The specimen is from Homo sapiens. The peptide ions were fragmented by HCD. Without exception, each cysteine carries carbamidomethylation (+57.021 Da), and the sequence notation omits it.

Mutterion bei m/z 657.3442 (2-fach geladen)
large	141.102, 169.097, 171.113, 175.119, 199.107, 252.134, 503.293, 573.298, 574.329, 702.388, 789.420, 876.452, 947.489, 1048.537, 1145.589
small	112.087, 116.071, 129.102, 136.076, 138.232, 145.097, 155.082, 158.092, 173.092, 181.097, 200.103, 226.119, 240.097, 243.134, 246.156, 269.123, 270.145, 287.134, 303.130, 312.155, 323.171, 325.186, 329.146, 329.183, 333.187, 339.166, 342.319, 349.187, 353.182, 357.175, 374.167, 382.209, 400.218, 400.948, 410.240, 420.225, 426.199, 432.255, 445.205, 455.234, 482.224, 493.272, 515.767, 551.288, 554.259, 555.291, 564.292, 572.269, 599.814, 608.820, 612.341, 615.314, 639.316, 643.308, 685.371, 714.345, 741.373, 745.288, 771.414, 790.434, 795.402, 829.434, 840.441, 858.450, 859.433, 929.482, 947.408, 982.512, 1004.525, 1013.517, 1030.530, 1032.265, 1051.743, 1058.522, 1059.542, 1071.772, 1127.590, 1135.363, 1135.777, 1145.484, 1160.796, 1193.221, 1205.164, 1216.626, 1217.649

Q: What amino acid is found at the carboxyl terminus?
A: Arginine, R.

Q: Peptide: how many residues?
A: Length: 14 residues.

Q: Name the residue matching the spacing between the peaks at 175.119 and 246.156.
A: The residue matching the gap of 71.037 is alanine (A), residue mass 71.037.

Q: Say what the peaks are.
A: 112.087: imm(R-NH3); 141.102: a2; 145.097: internal TA-CO; 155.082: internal TA-H2O; 158.092: y1-NH3; 169.097: b2; 171.113: internal AV; 173.092: internal TA; 175.119: y1; 181.097: internal PT-H2O; 199.107: internal PT; 200.103: internal QA; 246.156: y2; 252.134: internal APT-H2O; 269.123: internal SQA-H2O; 270.145: internal APT; 287.134: internal SQA; 303.130: internal SSQ; 329.183: internal AAVS; 333.187: y3; 349.187: b4-H2O; 357.175: internal PTAS; 374.167: internal ASSQ; 420.225: b5-H2O; 432.255: y4; 503.293: y5; 515.767: y11-H2O^2; 564.292: y12-H2O^2; 572.269: internal PTASSQ; 573.298: y12^2; 574.329: y6; 599.814: y13-H2O^2; 608.820: y13^2; 702.388: y7; 771.414: y8-H2O; 789.420: y8; 859.433: y9-NH3; 876.452: y9; 929.482: y10-H2O; 947.489: y10; 1030.530: y11-H2O; 1048.537: y11; 1145.589: y12; 1216.626: y13

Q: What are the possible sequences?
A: PAPTASSQAAVSAR
Posterior probability: 0.99